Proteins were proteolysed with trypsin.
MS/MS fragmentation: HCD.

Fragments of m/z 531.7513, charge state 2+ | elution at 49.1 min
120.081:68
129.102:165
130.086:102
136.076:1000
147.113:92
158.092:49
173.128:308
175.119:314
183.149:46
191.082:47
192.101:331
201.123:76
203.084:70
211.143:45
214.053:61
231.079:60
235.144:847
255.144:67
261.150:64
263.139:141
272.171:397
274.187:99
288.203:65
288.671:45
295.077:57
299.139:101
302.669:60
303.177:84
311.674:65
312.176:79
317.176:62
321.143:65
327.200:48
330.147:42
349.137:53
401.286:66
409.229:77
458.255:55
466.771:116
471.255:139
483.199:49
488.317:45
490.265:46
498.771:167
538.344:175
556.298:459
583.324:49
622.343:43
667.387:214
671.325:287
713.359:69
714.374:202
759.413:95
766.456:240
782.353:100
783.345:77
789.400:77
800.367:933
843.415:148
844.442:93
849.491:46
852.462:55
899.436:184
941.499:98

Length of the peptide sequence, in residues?
Its length is 8 residues.

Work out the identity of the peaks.
120.081 -> immonium F, 136.076 -> immonium Y, 158.092 -> y1-NH3, 175.119 -> y1, 235.144 -> a2, 255.144 -> y2-NH3, 263.139 -> b2, 272.171 -> y2, 409.229 -> y3, 556.298 -> y4, 671.325 -> y5, 782.353 -> y6-H2O, 783.345 -> y6-NH3, 800.367 -> y6, 899.436 -> y7

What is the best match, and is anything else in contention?
YVQ[+0.9840]DFHPR [99%]

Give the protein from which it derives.
Protein SCO2 homolog, mitochondrial (SCO2, O43819), residues 180 to 187.